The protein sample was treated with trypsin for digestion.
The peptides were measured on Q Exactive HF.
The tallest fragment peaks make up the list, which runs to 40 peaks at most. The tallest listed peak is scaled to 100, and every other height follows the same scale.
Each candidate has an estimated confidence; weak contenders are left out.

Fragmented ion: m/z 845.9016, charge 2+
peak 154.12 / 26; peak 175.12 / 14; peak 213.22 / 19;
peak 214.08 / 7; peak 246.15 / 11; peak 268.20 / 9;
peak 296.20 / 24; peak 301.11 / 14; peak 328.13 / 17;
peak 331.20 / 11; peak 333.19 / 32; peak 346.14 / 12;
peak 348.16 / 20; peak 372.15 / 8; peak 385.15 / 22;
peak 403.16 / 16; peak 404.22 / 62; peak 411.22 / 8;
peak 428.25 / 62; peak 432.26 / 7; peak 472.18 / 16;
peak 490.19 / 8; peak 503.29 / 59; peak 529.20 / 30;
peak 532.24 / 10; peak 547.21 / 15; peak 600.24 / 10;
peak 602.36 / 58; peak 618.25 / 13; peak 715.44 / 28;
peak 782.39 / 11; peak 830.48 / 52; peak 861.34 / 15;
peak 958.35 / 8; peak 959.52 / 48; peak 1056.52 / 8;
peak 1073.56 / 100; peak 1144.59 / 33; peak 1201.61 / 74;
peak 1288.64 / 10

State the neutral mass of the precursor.
Taking the proton mass 1.00728 off the m/z and then multiplying by 2 gives 1689.789 Da.

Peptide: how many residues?
A total of 17 residues.

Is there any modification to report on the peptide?
Yes, the peptide bears cyclisation to pyroglutamate on the N-terminus.

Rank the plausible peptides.
[Gln->pyro-Glu]-QFSGSGANEDIVVASAR
Assignment confidence: 99%
Other contenders: none close

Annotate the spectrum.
{"175.12": "y1", "246.15": "y2", "328.13": "b3-H2O", "333.19": "y3", "346.14": "b3", "372.15": "internal GANE", "385.15": "b4-H2O", "403.16": "b4", "404.22": "y4", "472.18": "b5-H2O", "490.19": "b5", "503.29": "y5", "529.20": "b6-H2O", "547.21": "b6", "600.24": "b7-H2O", "602.36": "y6", "618.25": "b7", "715.44": "y7", "830.48": "y8", "861.34": "b9", "958.35": "b10-H2O", "959.52": "y9", "1073.56": "y10", "1144.59": "y11", "1201.61": "y12", "1288.64": "y13"}

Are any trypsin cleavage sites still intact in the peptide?
None were missed.